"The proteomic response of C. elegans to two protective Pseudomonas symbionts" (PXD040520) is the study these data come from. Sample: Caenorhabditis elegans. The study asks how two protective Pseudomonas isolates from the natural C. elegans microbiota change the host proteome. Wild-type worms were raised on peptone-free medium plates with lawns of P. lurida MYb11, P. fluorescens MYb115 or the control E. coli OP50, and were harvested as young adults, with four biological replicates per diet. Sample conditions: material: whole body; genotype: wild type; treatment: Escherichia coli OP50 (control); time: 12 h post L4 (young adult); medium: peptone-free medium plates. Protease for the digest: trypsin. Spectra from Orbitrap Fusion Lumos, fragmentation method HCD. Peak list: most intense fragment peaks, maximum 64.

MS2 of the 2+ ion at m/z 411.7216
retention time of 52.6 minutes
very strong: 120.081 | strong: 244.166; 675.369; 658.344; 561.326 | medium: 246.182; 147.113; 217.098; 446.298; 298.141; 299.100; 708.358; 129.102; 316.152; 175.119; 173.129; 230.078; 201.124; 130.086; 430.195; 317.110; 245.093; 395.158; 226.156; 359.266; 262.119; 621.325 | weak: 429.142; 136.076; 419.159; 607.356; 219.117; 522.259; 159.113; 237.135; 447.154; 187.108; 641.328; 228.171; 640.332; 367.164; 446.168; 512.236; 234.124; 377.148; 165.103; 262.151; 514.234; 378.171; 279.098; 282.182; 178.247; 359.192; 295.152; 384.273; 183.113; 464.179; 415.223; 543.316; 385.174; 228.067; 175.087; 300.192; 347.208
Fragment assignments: 120.081 -> imm(F); 129.102 -> y1-H2O; 130.086 -> y1-NH3; 147.113 -> y1; 173.129 -> SL-CO internal; 183.113 -> SL-H2O internal; 201.124 -> SL internal; 228.171 -> y2-H2O; 230.078 -> ND internal; 234.124 -> a2; 245.093 -> b2-NH3; 246.182 -> y2; 262.119 -> b2; 282.182 -> SLV-H2O internal; 298.141 -> DSL-H2O internal; 299.100 -> NDS-H2O internal; 300.192 -> SLV internal; 316.152 -> DSL internal; 317.110 -> NDS internal; 359.266 -> y3; 377.148 -> b3; 430.195 -> NDSL internal; 446.168 -> b4-H2O; 446.298 -> y4; 447.154 -> b4-NH3; 464.179 -> b4; 543.316 -> y5-H2O; 561.326 -> y5; 658.344 -> y6-NH3; 675.369 -> y6
Best hit: FNDSLVK - very high, 99%
PTMs: none | Elemental formula: C37H59N9O12 | Monoisotopic mass: 821.4283 Da | Precursor error: +0.4 ppm | Cleavages seen: 6 of 6 | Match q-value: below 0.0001 | From protein: Intermediate filament protein ifb-2 (ifb-2, Q19286) | Protein positions: 89-95 | Neutral mass: 821.429 Da | Residues whose order the peaks leave open: none